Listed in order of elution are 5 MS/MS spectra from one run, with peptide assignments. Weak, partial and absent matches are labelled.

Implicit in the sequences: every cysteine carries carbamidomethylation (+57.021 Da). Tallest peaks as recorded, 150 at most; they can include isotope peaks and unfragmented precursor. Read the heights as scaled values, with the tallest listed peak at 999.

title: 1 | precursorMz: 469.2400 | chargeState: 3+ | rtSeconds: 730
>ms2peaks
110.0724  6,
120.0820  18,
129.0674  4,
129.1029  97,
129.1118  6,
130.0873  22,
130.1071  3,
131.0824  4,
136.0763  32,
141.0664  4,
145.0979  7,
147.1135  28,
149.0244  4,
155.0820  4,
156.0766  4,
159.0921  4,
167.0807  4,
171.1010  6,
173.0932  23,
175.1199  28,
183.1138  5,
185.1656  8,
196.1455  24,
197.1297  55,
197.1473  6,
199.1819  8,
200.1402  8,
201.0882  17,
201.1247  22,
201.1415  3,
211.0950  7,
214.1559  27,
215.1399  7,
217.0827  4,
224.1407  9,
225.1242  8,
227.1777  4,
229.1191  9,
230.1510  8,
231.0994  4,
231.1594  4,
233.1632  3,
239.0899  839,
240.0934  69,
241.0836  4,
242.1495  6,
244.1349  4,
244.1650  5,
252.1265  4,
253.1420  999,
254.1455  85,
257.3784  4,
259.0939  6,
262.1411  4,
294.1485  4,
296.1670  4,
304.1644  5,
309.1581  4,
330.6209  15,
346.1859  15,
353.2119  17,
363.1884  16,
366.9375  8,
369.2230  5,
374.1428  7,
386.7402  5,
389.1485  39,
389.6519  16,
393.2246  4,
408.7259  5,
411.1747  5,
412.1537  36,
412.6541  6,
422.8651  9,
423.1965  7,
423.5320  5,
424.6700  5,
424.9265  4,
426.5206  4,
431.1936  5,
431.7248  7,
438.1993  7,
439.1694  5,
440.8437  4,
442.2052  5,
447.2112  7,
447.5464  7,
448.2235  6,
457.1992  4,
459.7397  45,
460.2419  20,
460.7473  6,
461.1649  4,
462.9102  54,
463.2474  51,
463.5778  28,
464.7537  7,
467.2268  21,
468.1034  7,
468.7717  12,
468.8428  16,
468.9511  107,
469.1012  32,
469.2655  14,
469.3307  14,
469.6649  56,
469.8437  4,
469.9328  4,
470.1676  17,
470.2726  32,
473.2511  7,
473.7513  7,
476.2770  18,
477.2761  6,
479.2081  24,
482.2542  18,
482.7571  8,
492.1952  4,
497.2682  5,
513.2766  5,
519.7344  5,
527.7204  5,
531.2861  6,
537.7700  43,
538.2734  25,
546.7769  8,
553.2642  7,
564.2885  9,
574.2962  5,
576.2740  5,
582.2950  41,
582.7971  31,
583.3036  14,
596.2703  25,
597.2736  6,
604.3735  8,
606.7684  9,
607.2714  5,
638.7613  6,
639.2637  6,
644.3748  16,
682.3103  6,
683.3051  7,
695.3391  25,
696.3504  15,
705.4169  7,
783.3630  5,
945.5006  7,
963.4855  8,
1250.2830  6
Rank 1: Q(deam)LAEEETKITDK 85%; else QLAEEETKITDK with an M+1 precursor 5%
Bonds covered: 9 of 11 | Protein match: E3 ubiquitin-protein ligase HUWE1 (HUWE1, Q7Z6Z7) | Neutral mass: 1404.698 Da
Assignments under the best match: 129.10 -> y1-H2O, 130.09 -> y1-NH3, 130.11 -> y1-H2O isotope, 147.11 -> y1, 173.09 -> y3-H2O++, 215.14 -> a2, 225.12 -> b2-H2O, 262.14 -> y2, 353.21 -> y6++, 363.19 -> y3, 408.73 -> y7-H2O++, 473.25 -> y8-H2O++, 473.75 -> y8-H2O++ isotope, 476.28 -> y4, 477.28 -> y4 isotope, 482.25 -> y8++, 482.76 -> y8++ isotope, 537.77 -> y9-H2O++, 538.27 -> y9-H2O++ isotope, 546.78 -> y9++, 582.30 -> y10++, 582.80 -> y10++ isotope, 583.30 -> y10++ 2nd isotope, 604.37 -> y5, 705.42 -> y6, 945.50 -> y8-H2O

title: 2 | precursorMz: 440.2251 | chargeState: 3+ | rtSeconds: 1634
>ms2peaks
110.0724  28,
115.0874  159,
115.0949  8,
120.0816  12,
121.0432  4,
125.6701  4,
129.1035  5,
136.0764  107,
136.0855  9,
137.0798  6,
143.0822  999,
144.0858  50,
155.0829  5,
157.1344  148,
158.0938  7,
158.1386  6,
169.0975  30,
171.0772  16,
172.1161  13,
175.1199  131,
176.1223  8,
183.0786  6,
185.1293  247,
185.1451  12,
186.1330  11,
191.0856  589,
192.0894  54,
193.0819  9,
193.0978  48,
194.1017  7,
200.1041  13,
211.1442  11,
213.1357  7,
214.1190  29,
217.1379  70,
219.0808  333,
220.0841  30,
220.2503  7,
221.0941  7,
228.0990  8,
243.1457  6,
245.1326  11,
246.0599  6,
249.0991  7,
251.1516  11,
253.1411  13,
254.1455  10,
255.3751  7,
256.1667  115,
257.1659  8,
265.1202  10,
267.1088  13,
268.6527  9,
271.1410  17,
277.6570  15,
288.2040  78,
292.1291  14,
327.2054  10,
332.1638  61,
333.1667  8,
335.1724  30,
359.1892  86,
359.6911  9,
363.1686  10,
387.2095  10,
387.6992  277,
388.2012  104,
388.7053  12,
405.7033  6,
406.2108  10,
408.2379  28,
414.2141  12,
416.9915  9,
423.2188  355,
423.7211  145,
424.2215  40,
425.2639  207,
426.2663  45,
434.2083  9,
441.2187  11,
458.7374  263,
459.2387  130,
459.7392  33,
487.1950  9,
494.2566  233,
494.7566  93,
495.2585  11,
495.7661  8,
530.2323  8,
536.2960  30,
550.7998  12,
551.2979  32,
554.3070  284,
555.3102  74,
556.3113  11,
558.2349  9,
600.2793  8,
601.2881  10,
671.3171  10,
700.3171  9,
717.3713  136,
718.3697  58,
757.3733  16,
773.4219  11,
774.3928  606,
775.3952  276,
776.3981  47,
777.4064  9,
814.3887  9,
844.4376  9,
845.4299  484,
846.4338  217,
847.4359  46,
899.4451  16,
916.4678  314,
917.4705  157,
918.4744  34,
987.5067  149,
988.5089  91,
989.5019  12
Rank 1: SMIAAAGYQ(deam)HIR 99%
Bonds covered: 10 of 11 | Protein match: Target of rapamycin complex subunit LST8 (MLST8, Q9BVC4) | Neutral mass: 1317.653 Da
Assignments: 110.07 -> Imm-H, 115.09 -> internal AA-CO, 136.08 -> Imm-Y, 137.08 -> Imm-Y isotope, 143.08 -> internal AA, 144.09 -> internal AA isotope, 157.13 -> internal IA-CO, 158.09 -> y1-NH3, 158.14 -> internal IA-CO isotope, 175.12 -> y1, 176.12 -> y1 isotope, 185.13 -> internal IA, 186.13 -> internal IA isotope, 191.09 -> a2, 192.09 -> a2 isotope, 193.10 -> internal GY-CO, 194.10 -> internal GY-CO isotope, 200.10 -> internal AAG, 213.14 -> y3++, 214.12 -> internal AAA, 217.14 -> internal MI-CO, 219.08 -> b2, 220.08 -> b2 isotope, 221.09 -> internal GY, 245.13 -> internal MI, 251.15 -> internal HI, 256.17 -> internal IAA, 267.11 -> internal Q(deam)H, 271.14 -> internal AAAG, 277.66 -> y4++, 288.20 -> y2, 292.13 -> internal AGY, 327.21 -> internal IAAA, 332.16 -> b3, 333.17 -> b3 isotope, 359.19 -> y5++, 359.69 -> y5++ isotope, 363.17 -> internal AAGY, 387.21 -> internal MIAA, 387.70 -> y6++, 388.20 -> y6++ isotope, 388.71 -> y6++ 2nd isotope, 408.24 -> y3-NH3, 423.22 -> y7++, 423.72 -> y7++ isotope, 424.22 -> y7++ 2nd isotope, 425.26 -> y3, 426.27 -> y3 isotope, 458.74 -> y8++, 459.24 -> y8++ isotope, 459.74 -> y8++ 2nd isotope, 487.20 -> internal GYQ(deam)H, 494.26 -> y9++, 494.76 -> y9++ isotope, 495.26 -> y9++ 2nd isotope, 536.30 -> y4-H2O, 550.80 -> y10++, 554.31 -> y4, 555.31 -> y4 isotope, 556.31 -> y4 2nd isotope, 717.37 -> y5, 718.37 -> y5 isotope, 757.37 -> y6-NH3, 774.39 -> y6, 775.40 -> y6 isotope, 776.40 -> y6 2nd isotope, 777.41 -> y6 3rd isotope, 845.43 -> y7, 846.43 -> y7 isotope, 847.44 -> y7 2nd isotope, 899.45 -> y8-NH3, 916.47 -> y8, 917.47 -> y8 isotope, 918.47 -> y8 2nd isotope, 987.51 -> y9, 988.51 -> y9 isotope

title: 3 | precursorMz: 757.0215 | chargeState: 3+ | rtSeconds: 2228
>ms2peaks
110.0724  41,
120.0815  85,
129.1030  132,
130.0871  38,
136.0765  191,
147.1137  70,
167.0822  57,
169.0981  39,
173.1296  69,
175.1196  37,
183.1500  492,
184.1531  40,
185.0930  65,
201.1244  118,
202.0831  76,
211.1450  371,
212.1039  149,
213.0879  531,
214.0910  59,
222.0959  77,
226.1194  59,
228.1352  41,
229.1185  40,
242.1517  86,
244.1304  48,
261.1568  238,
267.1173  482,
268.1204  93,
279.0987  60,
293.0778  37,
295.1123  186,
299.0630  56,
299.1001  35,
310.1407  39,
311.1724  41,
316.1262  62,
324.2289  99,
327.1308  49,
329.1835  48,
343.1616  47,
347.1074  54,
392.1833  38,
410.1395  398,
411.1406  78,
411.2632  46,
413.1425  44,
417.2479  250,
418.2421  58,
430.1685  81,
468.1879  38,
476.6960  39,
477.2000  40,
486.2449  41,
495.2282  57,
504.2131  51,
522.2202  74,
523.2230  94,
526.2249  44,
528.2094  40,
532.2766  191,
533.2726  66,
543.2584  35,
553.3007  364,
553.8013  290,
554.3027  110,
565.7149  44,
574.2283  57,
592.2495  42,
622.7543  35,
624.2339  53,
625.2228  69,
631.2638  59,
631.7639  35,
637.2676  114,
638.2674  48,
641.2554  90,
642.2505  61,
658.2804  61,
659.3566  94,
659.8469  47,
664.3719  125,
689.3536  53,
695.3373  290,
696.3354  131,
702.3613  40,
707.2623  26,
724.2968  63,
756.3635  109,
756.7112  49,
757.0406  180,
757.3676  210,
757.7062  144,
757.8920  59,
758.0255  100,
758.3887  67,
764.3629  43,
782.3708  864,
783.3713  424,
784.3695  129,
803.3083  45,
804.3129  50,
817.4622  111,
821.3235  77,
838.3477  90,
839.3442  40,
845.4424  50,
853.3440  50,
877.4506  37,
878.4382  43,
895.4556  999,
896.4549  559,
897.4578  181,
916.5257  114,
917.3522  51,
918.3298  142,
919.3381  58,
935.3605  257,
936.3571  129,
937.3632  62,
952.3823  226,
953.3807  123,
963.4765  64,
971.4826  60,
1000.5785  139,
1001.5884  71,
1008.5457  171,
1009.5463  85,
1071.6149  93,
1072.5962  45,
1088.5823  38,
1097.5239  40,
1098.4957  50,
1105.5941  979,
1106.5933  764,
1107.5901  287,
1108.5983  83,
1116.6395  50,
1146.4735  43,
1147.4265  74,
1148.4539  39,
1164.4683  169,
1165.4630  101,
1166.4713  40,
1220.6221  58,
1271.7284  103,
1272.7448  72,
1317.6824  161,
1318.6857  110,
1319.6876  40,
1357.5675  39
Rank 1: MYDLNSNNPN(deam)PIISYDGVNK 99%
Bonds covered: 17 of 19 | Protein match: Target of rapamycin complex subunit LST8 (MLST8, Q9BVC4) | Neutral mass: 2268.043 Da
Assignments: 129.10 -> y1-H2O, 130.09 -> y1-NH3, 136.08 -> Imm-Y, 147.11 -> y1, 173.13 -> internal IS-CO, 183.15 -> internal PI-CO, 184.15 -> internal PI-CO isotope, 185.09 -> internal PN(deam)-CO, 201.12 -> internal IS, 202.08 -> internal NS, 211.15 -> internal PI, 212.10 -> internal NP, 213.09 -> internal PN(deam), 214.09 -> internal PN(deam) isotope, 228.14 -> internal LN, 229.12 -> internal DL, 244.13 -> y2-NH3, 261.16 -> y2, 267.12 -> a2, 268.12 -> a2 isotope, 279.10 -> internal YD, 295.11 -> b2, 310.14 -> internal PN(deam)P, 316.13 -> internal NSN, 324.23 -> internal PII, 327.13 -> internal NPN(deam), 343.16 -> internal DLN, 392.18 -> internal YDL, 410.14 -> b3, 411.14 -> b3 isotope, 411.26 -> internal PIIS, 417.25 -> y4, 430.17 -> internal NSNN, 495.23 -> a4, 523.22 -> b4, 532.28 -> y5, 553.30 -> y10++, 553.80 -> y10++ isotope, 554.30 -> y10++ 2nd isotope, 637.27 -> b5, 638.27 -> b5 isotope, 689.35 -> internal PIISYD, 695.34 -> y6, 696.34 -> y6 isotope, 724.30 -> b6, 764.36 -> y7-H2O, 782.37 -> y7, 783.37 -> y7 isotope, 784.37 -> y7 2nd isotope, 821.32 -> b7-NH3, 838.35 -> b7, 839.34 -> b7 isotope, 877.45 -> y8-H2O, 895.46 -> y8, 896.45 -> y8 isotope, 897.46 -> y8 2nd isotope, 935.36 -> b8-NH3, 936.36 -> b8-NH3 isotope, 937.36 -> b8-NH3 2nd isotope, 952.38 -> b8, 953.38 -> b8 isotope, 1008.55 -> y9, 1009.55 -> y9 isotope, 1105.59 -> y10, 1106.59 -> y10 isotope, 1107.59 -> y10 2nd isotope, 1108.60 -> y10 3rd isotope, 1164.47 -> b10, 1165.46 -> b10 isotope, 1166.47 -> b10 2nd isotope, 1220.62 -> y11, 1317.68 -> y12, 1318.69 -> y12 isotope, 1319.69 -> y12 2nd isotope, 1357.57 -> b12-NH3

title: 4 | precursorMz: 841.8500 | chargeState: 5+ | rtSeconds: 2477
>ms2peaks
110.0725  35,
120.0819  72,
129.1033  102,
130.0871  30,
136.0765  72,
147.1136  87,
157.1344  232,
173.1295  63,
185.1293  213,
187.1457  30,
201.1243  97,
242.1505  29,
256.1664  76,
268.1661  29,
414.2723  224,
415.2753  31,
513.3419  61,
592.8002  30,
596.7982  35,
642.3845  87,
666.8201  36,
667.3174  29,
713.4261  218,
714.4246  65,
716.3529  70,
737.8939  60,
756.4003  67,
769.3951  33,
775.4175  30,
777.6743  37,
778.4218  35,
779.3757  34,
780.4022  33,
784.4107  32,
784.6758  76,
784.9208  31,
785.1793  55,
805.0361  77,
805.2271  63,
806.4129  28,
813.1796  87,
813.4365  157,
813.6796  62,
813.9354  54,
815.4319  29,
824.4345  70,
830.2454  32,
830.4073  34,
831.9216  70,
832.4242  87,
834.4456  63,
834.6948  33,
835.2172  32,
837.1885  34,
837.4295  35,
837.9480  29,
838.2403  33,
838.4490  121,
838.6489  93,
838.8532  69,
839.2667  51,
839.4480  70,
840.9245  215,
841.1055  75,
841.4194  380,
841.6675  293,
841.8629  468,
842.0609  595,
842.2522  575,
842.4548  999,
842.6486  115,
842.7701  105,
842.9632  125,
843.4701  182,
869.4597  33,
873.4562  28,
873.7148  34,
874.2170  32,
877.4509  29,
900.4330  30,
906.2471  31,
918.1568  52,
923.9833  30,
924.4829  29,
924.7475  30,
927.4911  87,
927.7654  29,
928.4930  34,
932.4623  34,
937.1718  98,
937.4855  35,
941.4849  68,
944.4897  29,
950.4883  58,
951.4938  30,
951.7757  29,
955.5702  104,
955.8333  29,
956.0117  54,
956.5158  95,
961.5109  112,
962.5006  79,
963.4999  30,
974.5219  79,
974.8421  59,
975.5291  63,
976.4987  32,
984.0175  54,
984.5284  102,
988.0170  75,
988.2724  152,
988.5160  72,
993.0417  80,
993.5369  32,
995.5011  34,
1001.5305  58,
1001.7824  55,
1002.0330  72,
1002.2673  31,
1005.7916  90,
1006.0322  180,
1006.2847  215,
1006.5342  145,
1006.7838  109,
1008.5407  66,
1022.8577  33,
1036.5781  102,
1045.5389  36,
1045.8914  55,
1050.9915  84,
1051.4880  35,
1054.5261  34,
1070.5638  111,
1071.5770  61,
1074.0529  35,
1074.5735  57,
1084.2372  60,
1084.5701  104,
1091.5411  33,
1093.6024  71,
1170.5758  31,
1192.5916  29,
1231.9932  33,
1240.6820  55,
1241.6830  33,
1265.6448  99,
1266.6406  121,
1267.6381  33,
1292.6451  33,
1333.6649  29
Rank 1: ALAENSGVKANEVISKLYAVHQEGNKN(deam)VGLDIEAEVPAVK 25%; else ALAENSGVKANEVISKLYAVHQEGNKNVGLDIEAEVPAVK with an M+1 precursor 20%; else ALAENSGVKANEVISKLYAVHQEGN(deam)KNVGLDIEAEVPAVK 20%; else ALAENSGVKANEVISKLYAVHQ(deam)EGNKNVGLDIEAEVPAVK 15%
Protein match: T-complex protein 1 subunit theta (CCT8, P50990) | Neutral mass: 4204.214 Da
Assignments under the best match: 110.07 -> Imm-H, 129.10 -> y1-H2O, 130.09 -> y1-NH3, 136.08 -> Imm-Y, 147.11 -> y1, 157.13 -> a2, 185.13 -> b2, 256.17 -> b3, 268.17 -> internal VPA, 414.27 -> y4, 415.28 -> y4 isotope, 513.34 -> y5, 592.80 -> b12++, 642.38 -> y6, 713.43 -> y7, 714.42 -> y7 isotope, 838.24 -> prec-H2O^5, 838.45 -> prec-NH3^5, 838.65 -> prec-NH3^5 isotope, 838.85 -> prec-NH3^5 2nd isotope, 937.17 -> y26+++, 1006.03 -> y19++, 1006.53 -> y19++ isotope, 1045.89 -> b30+++, 1084.24 -> b31+++, 1084.57 -> b31+++ isotope, 1240.68 -> y12, 1241.68 -> y12 isotope, 1265.64 -> b13-H2O, 1266.64 -> b13-NH3, 1267.64 -> b13-NH3 isotope

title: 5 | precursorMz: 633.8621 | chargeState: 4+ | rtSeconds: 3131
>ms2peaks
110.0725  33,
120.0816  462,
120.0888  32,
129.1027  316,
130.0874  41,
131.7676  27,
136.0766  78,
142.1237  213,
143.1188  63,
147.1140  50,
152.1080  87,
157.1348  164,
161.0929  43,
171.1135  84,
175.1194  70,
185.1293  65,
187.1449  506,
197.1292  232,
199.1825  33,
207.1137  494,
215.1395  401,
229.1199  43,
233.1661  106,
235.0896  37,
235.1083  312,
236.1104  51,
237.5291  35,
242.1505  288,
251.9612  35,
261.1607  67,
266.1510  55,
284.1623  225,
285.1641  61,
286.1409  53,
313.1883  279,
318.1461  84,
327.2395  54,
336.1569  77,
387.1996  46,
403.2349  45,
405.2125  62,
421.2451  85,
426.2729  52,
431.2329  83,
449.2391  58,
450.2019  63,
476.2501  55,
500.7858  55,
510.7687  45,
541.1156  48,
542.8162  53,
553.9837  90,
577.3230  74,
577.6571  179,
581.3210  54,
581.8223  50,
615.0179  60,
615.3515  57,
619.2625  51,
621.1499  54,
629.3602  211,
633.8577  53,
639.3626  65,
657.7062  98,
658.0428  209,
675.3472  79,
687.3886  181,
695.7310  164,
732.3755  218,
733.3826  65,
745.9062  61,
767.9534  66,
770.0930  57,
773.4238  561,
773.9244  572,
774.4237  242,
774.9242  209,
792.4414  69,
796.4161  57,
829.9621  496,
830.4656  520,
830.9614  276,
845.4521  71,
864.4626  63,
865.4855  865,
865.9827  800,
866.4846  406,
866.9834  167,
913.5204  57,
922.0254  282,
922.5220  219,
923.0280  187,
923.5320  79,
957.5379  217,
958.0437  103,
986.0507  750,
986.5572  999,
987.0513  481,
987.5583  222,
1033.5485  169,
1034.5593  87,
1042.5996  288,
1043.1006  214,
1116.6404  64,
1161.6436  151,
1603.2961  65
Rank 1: LTSFIGAIAIGDLVKSTLGPKGMDK 99%
Bonds covered: 16 of 24 | Protein match: T-complex protein 1 subunit beta (CCT2, P78371) | Neutral mass: 2531.419 Da
Assignments: 120.08 -> Imm-F, 129.10 -> y1-H2O, 130.09 -> y1-NH3, 143.12 -> internal IG-CO, 147.11 -> y1, 157.13 -> internal AI-CO, 171.11 -> internal IG, 185.13 -> internal AI, 187.14 -> a2, 197.13 -> b2-H2O, 207.11 -> internal SF-CO, 215.14 -> b2, 229.12 -> internal DL, 233.17 -> internal FI-CO, 235.11 -> internal SF, 236.11 -> internal SF isotope, 242.15 -> internal IGA, 261.16 -> internal FI, 284.16 -> b3-H2O, 285.16 -> b3-H2O isotope, 286.14 -> internal IGD, 313.19 -> internal GAIA, 318.15 -> internal TSF-H2O, 336.16 -> internal TSF, 405.21 -> internal SFIG, 421.25 -> a4, 431.23 -> b4-H2O, 449.24 -> b4, 450.20 -> y4, 577.32 -> y17+++, 581.32 -> y11++, 581.82 -> y11++ isotope, 615.02 -> y18+++, 615.35 -> y18+++ isotope, 629.36 -> prec-H2O++++, 633.86 -> prec++++, 657.71 -> y20+++, 658.04 -> y20+++ isotope, 675.35 -> y6, 687.39 -> y13++, 732.38 -> y7, 733.38 -> y7 isotope, 773.42 -> y15++, 773.92 -> y15++ isotope, 774.42 -> y15++ 2nd isotope, 774.92 -> y15++ 3rd isotope, 829.96 -> y16++, 830.47 -> y16++ isotope, 830.96 -> y16++ 2nd isotope, 845.45 -> y8, 865.49 -> y17++, 865.98 -> y17++ isotope, 866.48 -> y17++ 2nd isotope, 866.98 -> y17++ 3rd isotope, 913.52 -> y18-NH3++, 922.03 -> y18++, 922.52 -> y18++ isotope, 923.03 -> y18++ 2nd isotope, 923.53 -> y18++ 3rd isotope, 957.54 -> y19++, 958.04 -> y19++ isotope, 986.05 -> y20++, 986.56 -> y20++ isotope, 987.05 -> y20++ 2nd isotope, 987.56 -> y20++ 3rd isotope, 1033.55 -> y10, 1034.56 -> y10 isotope, 1042.60 -> y21++, 1043.10 -> y21++ isotope, 1161.64 -> y11

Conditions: Sampled organism(s): Homo sapiens. Cleaved with trypsin. Fragmentation = HCD.